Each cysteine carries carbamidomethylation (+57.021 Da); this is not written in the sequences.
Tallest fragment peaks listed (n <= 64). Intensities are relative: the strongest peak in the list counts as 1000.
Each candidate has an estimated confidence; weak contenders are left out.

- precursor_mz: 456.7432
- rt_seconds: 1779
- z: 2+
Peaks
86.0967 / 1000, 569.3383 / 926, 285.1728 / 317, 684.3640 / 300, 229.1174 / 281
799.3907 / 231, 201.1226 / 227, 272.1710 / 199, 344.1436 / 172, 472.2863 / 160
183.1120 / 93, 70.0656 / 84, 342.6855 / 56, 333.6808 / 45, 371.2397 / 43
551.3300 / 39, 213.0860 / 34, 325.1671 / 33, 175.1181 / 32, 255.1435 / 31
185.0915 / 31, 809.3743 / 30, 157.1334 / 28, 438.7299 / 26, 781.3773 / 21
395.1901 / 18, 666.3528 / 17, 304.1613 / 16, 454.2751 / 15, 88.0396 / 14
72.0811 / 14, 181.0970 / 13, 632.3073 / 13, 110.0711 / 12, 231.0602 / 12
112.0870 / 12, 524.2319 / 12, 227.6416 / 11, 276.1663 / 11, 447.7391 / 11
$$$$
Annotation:
m/z 175.1181: y_1 +R
m/z 272.1710: y_2 +P
m/z 371.2397: y_3 +V
m/z 472.2863: y_4 +T
m/z 569.3383: y_5 +P
m/z 285.1728: y_5²⁺
m/z 684.3640: y_6 +D
m/z 342.6855: y_6²⁺
m/z 799.3907: y_7 +D
m/z 229.1174: b_2 +LD
m/z 344.1436: b_3 +D
m/z 255.1435: y_2-NH3
m/z 454.2751: y_4-H2O
m/z 227.6416: y_4-H2O²⁺
m/z 551.3300: y_5-H2O
m/z 276.1663: y_5-H2O²⁺
m/z 666.3528: y_6-H2O
m/z 333.6808: y_6-H2O²⁺
m/z 781.3773: y_7-H2O
m/z 524.2319: b_5-H2O
m/z 201.1226: a_2
m/z 447.7391: precursor-H2O²⁺
m/z 185.0915: internal-DP-CO
m/z 213.0860: internal-DP
m/z 231.0602: internal-DD
m/z 70.0656: immonium P
m/z 72.0811: immonium V
m/z 86.0967: immonium L/I
m/z 88.0396: immonium D
m/z 112.0870: immonium R-NH3
First choice: LDDPTVPR (0.99)
Mass error: +0.7 ppm | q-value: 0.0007 | From protein: Glucose-6-phosphate 1-dehydrogenase (G6PD, P11413) | Protein positions: 323-330 | Observed mass: 911.472 Da | Order not fixed by the main ion series: none

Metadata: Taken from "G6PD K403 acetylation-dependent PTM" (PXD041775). Sampled organism(s): Homo sapiens. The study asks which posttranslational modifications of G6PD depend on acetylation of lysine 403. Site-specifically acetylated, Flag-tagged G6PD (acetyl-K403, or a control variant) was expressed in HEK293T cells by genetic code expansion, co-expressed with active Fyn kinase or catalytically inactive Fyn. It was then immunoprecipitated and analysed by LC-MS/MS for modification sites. Recorded for this sample: strain: HEK293T; material: immunoprecipitated Flag-tagged G6PD (gel band); extract: anti-Flag immunoprecipitation, in-gel tryptic digest. Digestion: trypsin. The measurements used Q Exactive as the mass spectrometer and HCD for fragmentation.